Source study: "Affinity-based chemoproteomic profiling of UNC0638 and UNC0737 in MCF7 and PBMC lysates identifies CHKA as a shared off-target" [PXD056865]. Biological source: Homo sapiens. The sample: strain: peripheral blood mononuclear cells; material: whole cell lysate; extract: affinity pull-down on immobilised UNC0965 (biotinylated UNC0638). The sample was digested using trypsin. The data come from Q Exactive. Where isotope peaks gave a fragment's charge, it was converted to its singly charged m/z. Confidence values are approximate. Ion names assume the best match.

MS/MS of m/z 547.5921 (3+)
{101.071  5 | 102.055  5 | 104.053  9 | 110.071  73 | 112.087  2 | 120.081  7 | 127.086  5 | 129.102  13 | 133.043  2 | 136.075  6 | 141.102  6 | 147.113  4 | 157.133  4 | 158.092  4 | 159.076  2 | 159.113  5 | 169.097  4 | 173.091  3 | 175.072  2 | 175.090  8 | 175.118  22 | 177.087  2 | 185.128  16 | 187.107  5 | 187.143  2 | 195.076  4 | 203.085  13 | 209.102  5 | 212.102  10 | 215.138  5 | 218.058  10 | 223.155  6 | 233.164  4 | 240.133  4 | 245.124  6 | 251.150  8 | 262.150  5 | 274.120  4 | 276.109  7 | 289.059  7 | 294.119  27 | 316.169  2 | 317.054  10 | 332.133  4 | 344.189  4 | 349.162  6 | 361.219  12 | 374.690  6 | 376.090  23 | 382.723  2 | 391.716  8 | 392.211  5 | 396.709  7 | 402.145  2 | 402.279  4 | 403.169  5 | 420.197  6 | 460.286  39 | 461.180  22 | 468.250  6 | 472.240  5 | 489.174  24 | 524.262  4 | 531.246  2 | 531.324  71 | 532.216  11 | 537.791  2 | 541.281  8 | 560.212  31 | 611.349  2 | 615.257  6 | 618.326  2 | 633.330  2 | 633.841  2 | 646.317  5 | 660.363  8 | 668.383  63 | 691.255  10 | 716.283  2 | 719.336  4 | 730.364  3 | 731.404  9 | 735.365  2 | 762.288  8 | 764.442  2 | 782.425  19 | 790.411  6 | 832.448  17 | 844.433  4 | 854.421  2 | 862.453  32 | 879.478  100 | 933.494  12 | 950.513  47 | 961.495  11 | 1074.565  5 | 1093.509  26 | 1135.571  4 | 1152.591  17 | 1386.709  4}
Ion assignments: y1 at 175.118 | y2 at 262.150 | y3 at 361.219 | y4 at 460.286 | y5 at 531.324 | y6 at 668.383 | y7 at 782.425 | y7++ at 391.716 | y8 at 879.478 | y9 at 950.513 | y10++ at 541.281 | y11 at 1152.591 | y13+++ at 468.250 | b3 at 376.090 | b4 at 489.174 | b5 at 560.212 | b6 at 691.255 | b7 at 762.288 | y1-NH3 at 158.092 | y2-NH3 at 245.124 | y3-NH3 at 344.189 | y8-NH3 at 862.453 | y9-NH3 at 933.494 | y11-NH3 at 1135.571 | a4 at 461.180 | a5 at 532.216 | internal AP-CO at 141.102 | internal LA-CO at 157.133 | internal VS-CO at 159.113 | internal AP at 169.097 | internal AM-CO at 175.090 | internal LA at 185.128 | internal VS at 187.107 | internal AM at 203.085 | internal HA at 209.102 | internal PN at 212.102 | internal HL-CO at 223.155 | internal HL at 251.150 | internal AMA at 274.120 | internal C[+47.9847]H at 289.059 | internal LAM at 316.169 | internal PNH at 349.162 | internal C[+47.9847]HL at 402.145 | internal APNH at 420.197 | immonium M at 104.053 | immonium H at 110.071 | immonium R-NH3 at 112.087
Call: SC[+47.9847]HLAMAPNHAVVSR (high, 85%)
Molecular formula: C66H109N23O22S2 | Calculated mass: 1639.7559 Da | Explained intensity: 73% | Cleavages seen: 13 of 14 | Source protein: Lactotransferrin (LTF, P02788) | Taxon: Homo sapiens